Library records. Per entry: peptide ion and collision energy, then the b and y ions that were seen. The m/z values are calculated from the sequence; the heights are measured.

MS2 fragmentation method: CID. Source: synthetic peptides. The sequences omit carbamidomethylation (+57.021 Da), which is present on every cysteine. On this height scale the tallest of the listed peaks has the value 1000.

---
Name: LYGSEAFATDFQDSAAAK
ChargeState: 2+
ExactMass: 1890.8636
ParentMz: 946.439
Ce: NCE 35
mz_values: [289.19, 360.22, 421.21, 447.26, 476.72, 527.25, 550.25, 562.28, 621.29, 636.30, 671.82, 690.34, 736.34, 768.36, 779.85, 808.37, 837.41, 839.39, 889.90, 952.44, 1053.48, 1055.47, 1124.52, 1202.54, 1271.59, 1330.59, 1342.63, 1445.62, 1471.67, 1532.65, 1558.70, 1603.69, 1615.72, 1674.73, 1745.77]
intensity_values: [33, 44, 22, 100, 22, 22, 56, 111, 289, 33, 33, 144, 78, 256, 44, 122, 289, 322, 133, 100, 867, 200, 1000, 56, 611, 44, 344, 78, 67, 11, 22, 44, 44, 56, 67]
label: ["y3", "y4", "b4", "y5", "y9 2+", "y10 2+", "b5", "y6", "b6", "y12 2+", "y13 2+", "y7", "y14 2+", "b7", "y15 2+", "y16 2+", "y8", "b8", "y17 2+", "y9", "y10", "b10", "y11", "b11", "y12", "b12", "y13", "b13", "y14", "b14", "y15", "b15", "y16", "b16", "b17"]

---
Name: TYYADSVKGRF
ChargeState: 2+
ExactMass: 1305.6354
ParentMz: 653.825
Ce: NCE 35
mz_values: [265.12, 322.19, 347.21, 379.21, 404.72, 428.18, 440.24, 499.22, 507.30, 521.77, 571.29, 603.30, 606.37, 614.25, 693.40, 701.28, 800.35, 808.43, 879.47, 985.46, 1042.53]
intensity_values: [110, 20, 20, 180, 40, 90, 90, 30, 250, 810, 1000, 110, 90, 80, 300, 20, 30, 280, 320, 10, 330]
label: ["b2", "y2", "y6 2+", "y3", "y7 2+", "b3", "y8 2+", "b4", "y4", "y9 2+", "b10 2+", "y10 2+", "y5", "b5", "y6", "b6", "b7", "y7", "y8", "b9", "y9"]

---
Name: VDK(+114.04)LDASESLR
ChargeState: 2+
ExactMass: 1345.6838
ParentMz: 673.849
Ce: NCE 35
mz_values: [288.20, 375.24, 422.21, 457.24, 504.28, 530.25, 566.80, 570.32, 586.79, 591.31, 624.31, 662.35, 685.35, 756.39, 777.37, 843.42, 890.46, 972.46, 1059.50, 1132.60, 1172.58]
intensity_values: [50, 140, 10, 290, 130, 20, 780, 390, 30, 310, 310, 310, 100, 140, 1000, 70, 700, 70, 30, 30, 70]
label: ["y2", "y3", "b7 2+", "b3", "y4", "b9 2+", "y9 2+", "b4", "b10 2+", "y5", "y10 2+", "y6", "b5", "b6", "y7", "b7", "y8", "b8", "b9", "y9", "b10"]